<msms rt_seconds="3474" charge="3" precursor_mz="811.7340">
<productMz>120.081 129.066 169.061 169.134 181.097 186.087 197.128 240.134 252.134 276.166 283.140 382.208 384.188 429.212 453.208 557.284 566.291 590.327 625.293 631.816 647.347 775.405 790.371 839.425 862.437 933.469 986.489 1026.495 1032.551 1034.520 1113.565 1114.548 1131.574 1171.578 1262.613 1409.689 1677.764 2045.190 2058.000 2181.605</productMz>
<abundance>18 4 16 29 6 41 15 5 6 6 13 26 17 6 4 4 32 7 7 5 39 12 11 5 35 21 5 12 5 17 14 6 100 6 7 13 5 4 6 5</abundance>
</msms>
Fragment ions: 276.166 = y2 +TR | 590.327 = y5 +SQV | 647.347 = y6 +G | 775.405 = y7 +Q | 862.437 = y8 +S | 933.469 = y9 +A | 1034.520 = y10 +T | 1131.574 = y11 +P | 566.291 = y11++ | 1262.613 = y12 +M | 631.816 = y12++ | 1409.689 = y13 +F | 1026.495 = y21++ | 186.087 = b2 +GQ | 283.140 = b3 +P | 382.208 = b4 +V | 1171.578 = b13 | 1113.565 = y11-H2O | 1114.548 = y11-NH3 | 557.284 = y11-H2O++ | 169.061 = b2-NH3 | 169.134 = internal PV-CO | 197.128 = internal PV | 384.188 = internal PGSAA | 120.081 = Imm-F
Candidate sequences:
1. GQPVPGSAASTAFMPTASQGSQVTR (very high, 99%)
Elemental formula: C102H165N31O36S | Intensity explained: 86% | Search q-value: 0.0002 | Protein match: Porin domain-containing protein (THSYN_28225, A0A2K8UHC5) | Residues: 22-46 | Organism: Candidatus Thiodictyon | Precursor neutral mass: 2432.180 Da

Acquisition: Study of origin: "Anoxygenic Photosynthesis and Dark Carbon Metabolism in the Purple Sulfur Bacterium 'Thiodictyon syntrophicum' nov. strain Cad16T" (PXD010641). Organism: Candidatus Thiodictyon syntrophicum str. Cad16. Experimental condition: strain: Cad16T; genome: GCA_002813775.1; material: cells from in situ dialysis bag culture; medium: autotrophic Pfennig's medium II; setting: Lake Cadagno chemocline, in situ. Digestion enzyme: trypsin. Measured on Q Exactive (HCD).